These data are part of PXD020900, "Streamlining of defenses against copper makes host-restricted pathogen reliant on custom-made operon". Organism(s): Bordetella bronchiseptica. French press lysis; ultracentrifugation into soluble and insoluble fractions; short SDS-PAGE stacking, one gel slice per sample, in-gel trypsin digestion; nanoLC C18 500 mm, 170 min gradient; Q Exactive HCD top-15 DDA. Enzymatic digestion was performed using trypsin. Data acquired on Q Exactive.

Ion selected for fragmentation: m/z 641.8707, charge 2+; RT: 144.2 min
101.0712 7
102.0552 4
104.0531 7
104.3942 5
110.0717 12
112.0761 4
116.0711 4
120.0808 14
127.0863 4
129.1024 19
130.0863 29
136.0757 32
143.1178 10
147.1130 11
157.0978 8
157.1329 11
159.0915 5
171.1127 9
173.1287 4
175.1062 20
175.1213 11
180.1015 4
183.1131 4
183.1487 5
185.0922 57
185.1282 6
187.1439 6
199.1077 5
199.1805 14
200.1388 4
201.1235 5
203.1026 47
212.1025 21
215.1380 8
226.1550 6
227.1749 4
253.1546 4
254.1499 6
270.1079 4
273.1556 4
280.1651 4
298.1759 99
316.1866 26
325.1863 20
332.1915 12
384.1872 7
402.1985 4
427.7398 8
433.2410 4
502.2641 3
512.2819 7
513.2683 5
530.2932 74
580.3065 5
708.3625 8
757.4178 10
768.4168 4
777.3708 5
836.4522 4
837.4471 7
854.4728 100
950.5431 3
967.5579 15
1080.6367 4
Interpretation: TTILPNLPTGQK
Est. probability: 0.99
Share of listed intensity explained: 75%; Bond coverage: 8 of 11; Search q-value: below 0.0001; Source protein: Argininosuccinate synthase (argG, Q7WKW7); Residues: 2-13; Organism: Bordetella bronchiseptica; Stretches of unproven order: N6-L7, G10-Q11
Assignments:
101.0712  immonium Q
129.1024  y1-H2O
130.0863  y1-NH3
147.1130  y1
171.1127  int(PT-CO)
175.1062  a2
185.0922  b2-H2O
187.1439  int(TI-CO)
199.1077  int(PT)
199.1805  int(IL-CO)
203.1026  b2
212.1025  int(PN)
215.1380  int(TI)
227.1749  int(IL)
298.1759  b3-H2O
316.1866  b3
325.1863  int(LPN)
332.1915  y3
384.1872  int(PTGQ)
427.7398  y8++
433.2410  y4
512.2819  y5-H2O
513.2683  y5-NH3
530.2932  y5
580.3065  int(PNLPTG)
757.4178  y7
837.4471  y8-NH3
854.4728  y8
967.5579  y9
1080.6367  y10